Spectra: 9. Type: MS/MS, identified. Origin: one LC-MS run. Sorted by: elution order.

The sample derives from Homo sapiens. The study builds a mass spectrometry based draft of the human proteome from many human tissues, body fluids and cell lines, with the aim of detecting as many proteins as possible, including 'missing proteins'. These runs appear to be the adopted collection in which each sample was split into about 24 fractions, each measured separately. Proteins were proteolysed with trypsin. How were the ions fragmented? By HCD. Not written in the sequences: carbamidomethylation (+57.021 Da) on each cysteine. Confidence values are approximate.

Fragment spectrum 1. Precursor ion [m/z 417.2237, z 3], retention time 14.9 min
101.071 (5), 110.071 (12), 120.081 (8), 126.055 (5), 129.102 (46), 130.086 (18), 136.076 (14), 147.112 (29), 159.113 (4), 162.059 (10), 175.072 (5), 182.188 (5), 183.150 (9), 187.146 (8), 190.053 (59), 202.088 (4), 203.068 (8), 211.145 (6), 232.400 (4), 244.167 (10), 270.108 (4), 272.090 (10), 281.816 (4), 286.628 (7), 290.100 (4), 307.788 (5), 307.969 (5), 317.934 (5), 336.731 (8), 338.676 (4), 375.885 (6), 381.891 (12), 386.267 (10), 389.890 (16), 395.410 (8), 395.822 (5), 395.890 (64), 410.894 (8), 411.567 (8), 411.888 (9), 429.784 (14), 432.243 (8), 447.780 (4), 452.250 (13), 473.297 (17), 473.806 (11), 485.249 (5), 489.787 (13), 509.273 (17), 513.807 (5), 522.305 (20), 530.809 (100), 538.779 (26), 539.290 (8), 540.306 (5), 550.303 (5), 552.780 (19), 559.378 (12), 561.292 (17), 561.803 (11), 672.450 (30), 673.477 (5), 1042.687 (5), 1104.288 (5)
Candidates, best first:
* (ac)-M(ox)DSSVIQRKK (confident)
PTMs: acetylation on the N-terminus and oxidation on M1; Calculated mass: 1248.6496 Da; Error: -0.3 ppm; Cleavages seen: 7 of 9; Protein's organism: Homo sapiens
Identified fragments:
101.071  imm Q
129.102  y1-H2O
130.086  y1-NH3
147.112  y1
162.059  a1
190.053  b1
272.090  int DSS-H2O
290.100  int DSS
336.731  y5 2+
386.267  y6 2+
395.890  precursor-CH4SO 3+
429.784  y7 2+
473.297  y8 2+
522.305  y9-NH3 2+
530.809  y9 2+
559.378  y4
672.450  y5

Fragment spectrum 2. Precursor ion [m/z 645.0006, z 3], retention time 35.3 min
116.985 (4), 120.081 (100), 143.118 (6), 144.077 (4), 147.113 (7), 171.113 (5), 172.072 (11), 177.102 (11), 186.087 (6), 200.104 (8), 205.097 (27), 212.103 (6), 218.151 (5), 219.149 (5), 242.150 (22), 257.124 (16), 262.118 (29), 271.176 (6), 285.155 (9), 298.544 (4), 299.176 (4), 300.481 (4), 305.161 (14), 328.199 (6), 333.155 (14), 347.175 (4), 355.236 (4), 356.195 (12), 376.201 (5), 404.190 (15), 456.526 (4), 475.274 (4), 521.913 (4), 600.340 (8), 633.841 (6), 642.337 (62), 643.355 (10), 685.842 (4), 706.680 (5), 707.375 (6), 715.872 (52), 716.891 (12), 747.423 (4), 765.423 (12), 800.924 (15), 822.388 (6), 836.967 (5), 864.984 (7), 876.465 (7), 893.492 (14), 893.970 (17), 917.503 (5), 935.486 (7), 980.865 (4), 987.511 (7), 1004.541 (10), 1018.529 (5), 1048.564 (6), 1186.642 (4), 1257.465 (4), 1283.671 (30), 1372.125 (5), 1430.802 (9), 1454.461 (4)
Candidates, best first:
* FGGAAVFPNQEQARELAK (probable)
PTMs: none; Calculated mass: 1931.9854 Da; Error: -2.8 ppm; Cleavages seen: 8 of 17; Protein's organism: Homo sapiens
Identified fragments:
120.081  imm F
143.118  int AV-CO
147.113  y1
171.113  int AV
177.102  a2
186.087  int GGA
200.104  int QA
205.097  b2
212.103  int PN
218.151  y2
242.150  int AAV
257.124  int GGAA
262.118  b3
305.161  a4
333.155  b4
404.190  b5
642.337  y11 2+
715.872  y12 2+
800.924  y14 2+
1283.671  y11

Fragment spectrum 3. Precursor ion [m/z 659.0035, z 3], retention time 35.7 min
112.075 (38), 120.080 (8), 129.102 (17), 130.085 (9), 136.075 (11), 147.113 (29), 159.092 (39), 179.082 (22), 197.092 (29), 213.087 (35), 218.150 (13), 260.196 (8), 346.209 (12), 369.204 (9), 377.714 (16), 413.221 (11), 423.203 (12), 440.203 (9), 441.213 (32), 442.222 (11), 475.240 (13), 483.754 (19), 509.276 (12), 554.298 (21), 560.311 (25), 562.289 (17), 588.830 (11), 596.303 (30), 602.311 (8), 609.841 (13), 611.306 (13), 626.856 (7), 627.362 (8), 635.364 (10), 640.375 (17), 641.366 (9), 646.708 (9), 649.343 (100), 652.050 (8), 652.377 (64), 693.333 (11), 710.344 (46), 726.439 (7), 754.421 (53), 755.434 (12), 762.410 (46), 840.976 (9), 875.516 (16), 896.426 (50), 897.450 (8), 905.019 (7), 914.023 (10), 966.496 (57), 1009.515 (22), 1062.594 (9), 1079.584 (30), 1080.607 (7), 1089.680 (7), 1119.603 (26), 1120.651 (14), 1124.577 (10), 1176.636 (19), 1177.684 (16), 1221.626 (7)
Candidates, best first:
* IERIQNPDLWNSYQAK (confident)
PTMs: none; Calculated mass: 1973.9959 Da; Error: -3.7 ppm; Cleavages seen: 10 of 15; Protein's organism: Homo sapiens
Identified fragments:
129.102  y1-H2O
130.085  y1-NH3
136.075  imm Y
147.113  y1
159.092  imm W
213.087  int PD
218.150  y2
346.209  y3
369.204  b6-NH3 2+
377.714  b6 2+
440.203  y7-NH3 2+
475.240  b8-NH3 2+
483.754  b8 2+
509.276  y4
596.303  y5
640.375  b5
710.344  y6
754.421  b6
896.426  y7
966.496  b8
1009.515  y8
1079.584  b9

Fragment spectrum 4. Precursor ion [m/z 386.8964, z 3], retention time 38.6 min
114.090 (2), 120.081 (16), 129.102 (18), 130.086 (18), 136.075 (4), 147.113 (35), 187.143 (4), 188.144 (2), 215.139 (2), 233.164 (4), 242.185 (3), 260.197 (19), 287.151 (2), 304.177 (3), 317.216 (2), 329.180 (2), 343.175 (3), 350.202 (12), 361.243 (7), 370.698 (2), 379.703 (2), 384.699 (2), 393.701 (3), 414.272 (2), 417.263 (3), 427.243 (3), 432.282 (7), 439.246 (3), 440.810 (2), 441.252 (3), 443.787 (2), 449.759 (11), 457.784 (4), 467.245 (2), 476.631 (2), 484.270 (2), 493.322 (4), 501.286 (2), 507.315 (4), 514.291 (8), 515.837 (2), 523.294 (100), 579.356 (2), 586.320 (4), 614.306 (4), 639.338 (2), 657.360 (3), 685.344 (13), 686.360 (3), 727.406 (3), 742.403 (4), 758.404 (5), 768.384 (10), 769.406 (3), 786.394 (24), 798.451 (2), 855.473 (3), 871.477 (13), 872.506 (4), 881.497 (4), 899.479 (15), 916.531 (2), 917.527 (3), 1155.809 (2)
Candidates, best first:
* IFRYFATLK (probable)
PTMs: none; Calculated mass: 1157.6597 Da; Error: +6.6 ppm; Cleavages seen: 8 of 8; Protein's organism: Homo sapiens
Identified fragments:
120.081  imm F
129.102  y1-H2O
130.086  y1-NH3
136.075  imm Y
147.113  y1
187.143  int TL-CO
215.139  int TL
233.164  a2
242.185  y2-H2O
260.197  y2
304.177  int FR
361.243  y3
414.272  y4-H2O
417.263  b3
432.282  y4
441.252  y7-NH3 2+
449.759  y7 2+
514.291  y8-H2O 2+
523.294  y8 2+
579.356  y5
614.306  int FRYF
742.403  y6
871.477  a7
881.497  y7-NH3
899.479  b7

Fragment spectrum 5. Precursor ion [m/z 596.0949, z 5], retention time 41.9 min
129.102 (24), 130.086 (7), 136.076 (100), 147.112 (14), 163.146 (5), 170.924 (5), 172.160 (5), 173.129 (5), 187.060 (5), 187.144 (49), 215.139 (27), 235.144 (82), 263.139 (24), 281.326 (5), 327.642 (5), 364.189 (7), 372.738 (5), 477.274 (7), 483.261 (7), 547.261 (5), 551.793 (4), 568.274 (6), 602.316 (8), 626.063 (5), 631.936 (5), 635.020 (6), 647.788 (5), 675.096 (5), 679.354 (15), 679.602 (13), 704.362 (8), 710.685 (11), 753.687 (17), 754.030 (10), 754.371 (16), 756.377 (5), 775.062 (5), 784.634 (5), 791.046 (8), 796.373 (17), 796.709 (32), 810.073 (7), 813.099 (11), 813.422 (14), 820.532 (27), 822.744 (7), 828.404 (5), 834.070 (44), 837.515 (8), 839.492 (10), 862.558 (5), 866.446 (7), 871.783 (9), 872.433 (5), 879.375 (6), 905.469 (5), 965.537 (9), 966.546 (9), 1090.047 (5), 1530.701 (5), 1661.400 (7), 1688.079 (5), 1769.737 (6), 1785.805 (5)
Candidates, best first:
* YVTLLQELERHM(ox)EDTHPDHQDILK (probable)
PTMs: oxidation on M12; Calculated mass: 2975.4447 Da; Error: -2.2 ppm; Cleavages seen: 11 of 23; Protein's organism: Homo sapiens
Identified fragments:
129.102  y1-H2O
130.086  y1-NH3
136.076  imm Y
147.112  y1
187.144  y3 2+
215.139  int TL
235.144  a2
263.139  b2
364.189  b3
477.274  b4
483.261  y8 2+
551.793  y9 2+
602.316  y10 2+
710.685  y17 3+
753.687  y18 3+
756.377  b12-H2O 2+
796.373  y19 3+
796.709  y19 3+ iso1
834.070  y20 3+

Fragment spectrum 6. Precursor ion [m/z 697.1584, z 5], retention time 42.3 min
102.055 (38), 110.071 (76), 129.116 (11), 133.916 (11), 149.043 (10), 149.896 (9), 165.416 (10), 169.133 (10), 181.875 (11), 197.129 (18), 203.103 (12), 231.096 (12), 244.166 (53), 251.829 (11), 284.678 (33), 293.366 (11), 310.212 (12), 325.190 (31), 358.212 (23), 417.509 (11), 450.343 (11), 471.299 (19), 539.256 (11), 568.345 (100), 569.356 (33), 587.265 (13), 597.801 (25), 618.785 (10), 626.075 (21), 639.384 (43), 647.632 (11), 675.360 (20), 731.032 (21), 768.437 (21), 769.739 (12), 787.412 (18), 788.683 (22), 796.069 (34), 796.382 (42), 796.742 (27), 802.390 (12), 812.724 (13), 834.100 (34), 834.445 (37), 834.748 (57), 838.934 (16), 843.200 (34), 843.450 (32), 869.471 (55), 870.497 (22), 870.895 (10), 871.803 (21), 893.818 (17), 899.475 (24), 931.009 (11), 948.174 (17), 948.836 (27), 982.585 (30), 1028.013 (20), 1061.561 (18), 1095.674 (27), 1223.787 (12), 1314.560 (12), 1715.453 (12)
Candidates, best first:
* (carb)-IWHHSFYNELRVAPEEHPTLLTEAPLNPK (probable)
PTMs: carbamylation on the N-terminus; Calculated mass: 3480.7579 Da; Error: -0.6 ppm; Cleavages seen: 8 of 28
Identified fragments:
102.055  imm E
110.071  imm H
244.166  y2
284.678  y5 2+
325.190  int PLN
358.212  y3
471.299  y4
568.345  y5
639.384  y6
768.437  y7
796.382  b19 3+
869.471  y8

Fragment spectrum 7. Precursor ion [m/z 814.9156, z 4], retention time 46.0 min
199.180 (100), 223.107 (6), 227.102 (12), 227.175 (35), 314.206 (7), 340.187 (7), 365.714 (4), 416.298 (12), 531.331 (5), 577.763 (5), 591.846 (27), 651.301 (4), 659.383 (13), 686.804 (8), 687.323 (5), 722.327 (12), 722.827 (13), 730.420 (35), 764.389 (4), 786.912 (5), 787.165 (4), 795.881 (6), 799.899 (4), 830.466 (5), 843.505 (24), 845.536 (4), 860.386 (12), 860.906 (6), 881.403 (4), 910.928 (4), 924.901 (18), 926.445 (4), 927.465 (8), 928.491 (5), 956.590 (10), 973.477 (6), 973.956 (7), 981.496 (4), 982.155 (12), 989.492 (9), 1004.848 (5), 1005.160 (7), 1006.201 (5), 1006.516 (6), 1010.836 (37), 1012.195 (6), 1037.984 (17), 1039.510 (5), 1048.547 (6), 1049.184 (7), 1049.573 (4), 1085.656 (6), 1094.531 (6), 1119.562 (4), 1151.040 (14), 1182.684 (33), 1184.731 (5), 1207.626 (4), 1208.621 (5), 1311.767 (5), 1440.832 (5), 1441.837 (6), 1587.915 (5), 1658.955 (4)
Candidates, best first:
* LISYSYM(ox)VRGGHFAAFEEPELLAQDIRK (probable)
PTMs: oxidation on M7; Calculated mass: 3255.6387 Da; Error: -1.6 ppm; Cleavages seen: 12 of 27; Protein's organism: Homo sapiens
Identified fragments:
199.180  a2
227.102  int EP
227.175  b2
314.206  b3
340.187  int PEL
365.714  y6 2+
416.298  y3
531.331  y4
591.846  y10 2+
659.383  y5
730.420  y6
799.899  b14 2+
843.505  y7
927.465  y24 3+
956.590  y8
973.477  b8
1010.836  y26 3+
1037.984  b18 2+
1151.040  b20 2+
1182.684  y10

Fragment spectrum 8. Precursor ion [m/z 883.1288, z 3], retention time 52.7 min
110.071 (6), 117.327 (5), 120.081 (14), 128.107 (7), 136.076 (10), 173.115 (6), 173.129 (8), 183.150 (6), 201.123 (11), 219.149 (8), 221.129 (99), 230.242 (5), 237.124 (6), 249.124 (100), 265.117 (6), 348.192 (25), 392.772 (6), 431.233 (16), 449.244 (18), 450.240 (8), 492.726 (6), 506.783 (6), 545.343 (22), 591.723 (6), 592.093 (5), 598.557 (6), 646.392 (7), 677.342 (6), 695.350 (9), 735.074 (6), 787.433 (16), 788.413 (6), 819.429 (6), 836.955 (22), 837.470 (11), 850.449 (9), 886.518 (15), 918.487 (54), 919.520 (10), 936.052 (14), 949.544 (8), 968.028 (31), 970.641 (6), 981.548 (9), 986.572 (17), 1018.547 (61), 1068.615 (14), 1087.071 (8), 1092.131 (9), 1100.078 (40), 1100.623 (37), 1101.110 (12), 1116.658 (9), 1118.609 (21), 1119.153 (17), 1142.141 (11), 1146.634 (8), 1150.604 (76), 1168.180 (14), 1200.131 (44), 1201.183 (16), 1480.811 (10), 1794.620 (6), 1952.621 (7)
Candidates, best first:
* TFVTYTVYVSM(ox)IALERPDLREK (probable)
PTMs: oxidation on M11; Calculated mass: 2646.3727 Da; Error: -3.1 ppm; Cleavages seen: 8 of 21; Protein's organism: Homo sapiens
Identified fragments:
120.081  imm F
136.076  imm Y
173.129  int VT-CO
201.123  int VT
221.129  a2
237.124  int TY-CO
249.124  b2
265.117  int TY
348.192  b3
431.233  b4-H2O
449.244  b4
545.343  y4
695.350  b6-H2O
836.955  y14 2+
918.487  y15 2+
968.028  y16 2+
1018.547  y17 2+
1100.078  y18 2+
1118.609  y19-CH4SO 2+
1150.604  y19 2+
1200.131  y20 2+

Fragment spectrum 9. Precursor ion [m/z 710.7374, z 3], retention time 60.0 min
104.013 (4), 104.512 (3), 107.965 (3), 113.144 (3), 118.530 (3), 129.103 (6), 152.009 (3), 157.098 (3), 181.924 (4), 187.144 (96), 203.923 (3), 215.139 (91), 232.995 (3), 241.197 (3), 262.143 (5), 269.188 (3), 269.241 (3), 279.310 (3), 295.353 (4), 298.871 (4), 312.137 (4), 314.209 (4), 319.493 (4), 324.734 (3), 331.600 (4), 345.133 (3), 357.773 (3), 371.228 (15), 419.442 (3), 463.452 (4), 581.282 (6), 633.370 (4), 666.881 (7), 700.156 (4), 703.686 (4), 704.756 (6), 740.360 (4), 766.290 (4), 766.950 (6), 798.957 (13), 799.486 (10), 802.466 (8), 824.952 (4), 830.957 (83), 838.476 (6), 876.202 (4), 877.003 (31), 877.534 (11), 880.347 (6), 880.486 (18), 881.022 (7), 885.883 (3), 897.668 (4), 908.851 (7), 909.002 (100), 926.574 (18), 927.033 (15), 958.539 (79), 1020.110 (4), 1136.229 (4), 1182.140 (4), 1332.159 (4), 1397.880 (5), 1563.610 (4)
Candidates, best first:
* TLVGVGASLGLRVAAALTAM(ox)DK (probable)
PTMs: oxidation on M20; Calculated mass: 2129.1878 Da; Error: +1.2 ppm; Cleavages seen: 6 of 21; Protein's organism: Homo sapiens
Identified fragments:
129.103  y1-H2O
157.098  int VG
187.144  a2
215.139  b2
262.143  y2
314.209  b3
371.228  b4
666.881  y13 2+
766.950  b17-NH3 2+
798.957  y17-CH4SO 2+
830.957  y17 2+
877.003  y19-CH4SO 2+
880.486  y18 2+
909.002  y19 2+
958.539  y20 2+